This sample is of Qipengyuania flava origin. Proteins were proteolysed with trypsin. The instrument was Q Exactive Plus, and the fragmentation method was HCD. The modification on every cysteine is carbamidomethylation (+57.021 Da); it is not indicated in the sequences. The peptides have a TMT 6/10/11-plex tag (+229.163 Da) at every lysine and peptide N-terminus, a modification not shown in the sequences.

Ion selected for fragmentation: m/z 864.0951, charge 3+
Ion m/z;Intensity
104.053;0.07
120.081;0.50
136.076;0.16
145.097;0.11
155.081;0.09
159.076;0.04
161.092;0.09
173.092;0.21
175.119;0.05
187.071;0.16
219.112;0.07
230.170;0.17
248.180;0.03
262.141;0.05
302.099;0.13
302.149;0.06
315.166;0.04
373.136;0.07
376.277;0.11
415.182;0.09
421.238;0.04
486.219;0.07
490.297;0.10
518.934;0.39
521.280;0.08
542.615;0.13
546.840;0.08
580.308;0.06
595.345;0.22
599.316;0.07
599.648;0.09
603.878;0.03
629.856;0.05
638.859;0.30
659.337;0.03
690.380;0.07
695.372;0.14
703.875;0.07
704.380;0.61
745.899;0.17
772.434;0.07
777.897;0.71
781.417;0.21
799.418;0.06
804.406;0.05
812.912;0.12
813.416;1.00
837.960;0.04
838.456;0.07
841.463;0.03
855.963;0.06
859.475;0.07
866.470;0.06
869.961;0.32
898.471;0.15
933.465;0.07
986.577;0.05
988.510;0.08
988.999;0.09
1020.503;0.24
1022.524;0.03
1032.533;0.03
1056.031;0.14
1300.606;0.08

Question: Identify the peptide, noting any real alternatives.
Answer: KLETGSDSMM[Oxidation]ALGEDAFATAA
Confidence: highly likely, 95%
Could also be: KLETGSDSM[Oxidation]MALGEDAFATAA, less likely, 5%

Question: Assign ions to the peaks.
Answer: b(11)^2 at 813.416; b(10)^2 at 777.897; b(9)^2 at 704.380; imm(F) at 120.081; b(12)^2 at 869.961; b(8)^2 at 638.859; b(15)^2 at 1020.503; b(7)^2 at 595.345; internal AT at 173.092; whole tag at 230.170; internal GE at 187.071; b(13)^2 at 898.471; b(9)-18^2 at 695.372; b(16)^2 at 1056.031; internal GED at 302.099; internal AT-28 at 145.097; y(2) at 161.092; internal LGED at 415.182; internal AT-18 at 155.081; internal GEDA at 373.136; internal AF at 219.112; imm(M) at 104.053; b(8)-18^2 at 629.856; b(11)-18^2 at 804.406; y(3) at 262.141; internal TG at 159.076; y(4)-18 at 315.166

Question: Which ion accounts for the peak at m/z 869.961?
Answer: The ion observed at m/z 869.961 is b(12)^2. It represents the first 12 residues (KLETGSDSMMAL), charge 2+.

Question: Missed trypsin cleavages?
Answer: Missed cleavages: 1; C-terminal to K1.

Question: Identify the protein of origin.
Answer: 3-methylmercaptopropionyl-CoA dehydrogenase (D0Y83_10570, A0A5P6NC73), residues 581 to 601.